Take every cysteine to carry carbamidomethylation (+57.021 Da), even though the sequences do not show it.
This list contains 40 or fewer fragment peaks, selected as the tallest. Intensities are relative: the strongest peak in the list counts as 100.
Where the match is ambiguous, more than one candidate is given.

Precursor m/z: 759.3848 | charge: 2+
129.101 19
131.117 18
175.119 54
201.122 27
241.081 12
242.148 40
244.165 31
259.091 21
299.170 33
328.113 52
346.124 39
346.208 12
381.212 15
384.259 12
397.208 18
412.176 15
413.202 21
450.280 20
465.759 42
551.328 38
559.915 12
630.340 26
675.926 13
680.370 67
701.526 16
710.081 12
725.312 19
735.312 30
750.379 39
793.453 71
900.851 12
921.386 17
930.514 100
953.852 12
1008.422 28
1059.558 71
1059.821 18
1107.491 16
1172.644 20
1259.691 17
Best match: EESLEHLETFKR
Confidence: 99%
Alternatives: -
Modifications: none
Precursor mass error: +1.9 ppm
Explained intensity: 64%
Residues the ladder does not order: F10-K11
Fragment matches: 175.12 [y1] | 450.28 [y3] | 551.33 [y4] | 680.37 [y5] | 793.45 [y6] | 930.51 [y7] | 465.76 [y7++] | 1059.56 [y8] | 1172.64 [y9] | 1259.69 [y10] | 630.34 [y10++] | 259.09 [b2] | 346.12 [b3] | 725.31 [b6] | 241.08 [b2-H2O] | 328.11 [b3-H2O] | 750.38 [precursor-H2O++] | 201.12 [int. SL]

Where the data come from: The sample is from Homo sapiens. The method of fragmentation was HCD.